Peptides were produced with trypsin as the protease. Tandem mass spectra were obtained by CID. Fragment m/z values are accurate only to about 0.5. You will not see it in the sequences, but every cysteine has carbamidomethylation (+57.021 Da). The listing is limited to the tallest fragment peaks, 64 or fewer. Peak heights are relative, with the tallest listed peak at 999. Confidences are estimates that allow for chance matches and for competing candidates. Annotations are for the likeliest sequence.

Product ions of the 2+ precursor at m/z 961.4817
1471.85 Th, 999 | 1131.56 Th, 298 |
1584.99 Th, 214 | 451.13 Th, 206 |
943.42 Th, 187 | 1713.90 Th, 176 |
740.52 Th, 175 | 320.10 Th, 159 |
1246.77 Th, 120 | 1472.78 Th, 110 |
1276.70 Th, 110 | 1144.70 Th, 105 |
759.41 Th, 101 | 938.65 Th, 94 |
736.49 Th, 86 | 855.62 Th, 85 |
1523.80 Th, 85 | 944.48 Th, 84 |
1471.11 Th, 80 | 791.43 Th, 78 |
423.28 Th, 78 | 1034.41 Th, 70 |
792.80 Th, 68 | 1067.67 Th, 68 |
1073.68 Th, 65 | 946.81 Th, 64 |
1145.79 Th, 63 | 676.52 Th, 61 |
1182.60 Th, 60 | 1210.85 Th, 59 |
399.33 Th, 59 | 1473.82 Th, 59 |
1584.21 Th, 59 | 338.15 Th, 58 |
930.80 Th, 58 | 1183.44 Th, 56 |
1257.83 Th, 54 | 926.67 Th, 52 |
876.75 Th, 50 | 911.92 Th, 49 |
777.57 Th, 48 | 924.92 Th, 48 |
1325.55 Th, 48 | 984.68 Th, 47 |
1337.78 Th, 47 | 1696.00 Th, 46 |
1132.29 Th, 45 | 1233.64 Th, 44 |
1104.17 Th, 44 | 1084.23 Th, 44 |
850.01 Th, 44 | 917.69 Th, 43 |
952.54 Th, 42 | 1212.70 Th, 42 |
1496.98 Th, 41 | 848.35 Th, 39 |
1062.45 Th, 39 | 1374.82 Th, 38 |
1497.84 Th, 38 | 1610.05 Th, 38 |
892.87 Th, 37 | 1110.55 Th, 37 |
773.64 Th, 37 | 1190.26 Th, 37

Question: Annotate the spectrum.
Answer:
| m/z | ion |
|---|---|
| 320.10 | b3-H2O |
| 338.15 | b3 |
| 399.33 | y3 |
| 423.28 | a4 |
| 451.13 | b4 |
| 676.52 | b6 |
| 736.49 | y12²⁺ |
| 740.52 | y6 |
| 773.64 | b7-H2O |
| 791.43 | b7 |
| 855.62 | y7 |
| 938.65 | b8 |
| 952.54 | p-H2O²⁺ |
| 984.68 | y8 |
| 1067.67 | b9 |
| 1131.56 | y9 |
| 1182.60 | b10 |
| 1183.44 | b10 M+1 |
| 1246.77 | y10 |
| 1374.82 | y11 |
| 1471.85 | y12 |
| 1472.78 | y12 M+1 |
| 1523.80 | b13 |
| 1584.99 | y13 |
| 1696.00 | y14-H2O |
| 1713.90 | y14 |

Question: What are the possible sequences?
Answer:
1) HAELPQDFEDLLDTIR(+10) (0.99)

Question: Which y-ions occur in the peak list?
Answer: y3, y6, y7, y8, y9, y10, y11, y12, y13 and y14.

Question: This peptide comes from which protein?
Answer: Pseudouridine synthase (NWMN_1108, A0A0H3K874), residues 286 to 301.

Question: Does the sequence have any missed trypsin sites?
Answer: No, none.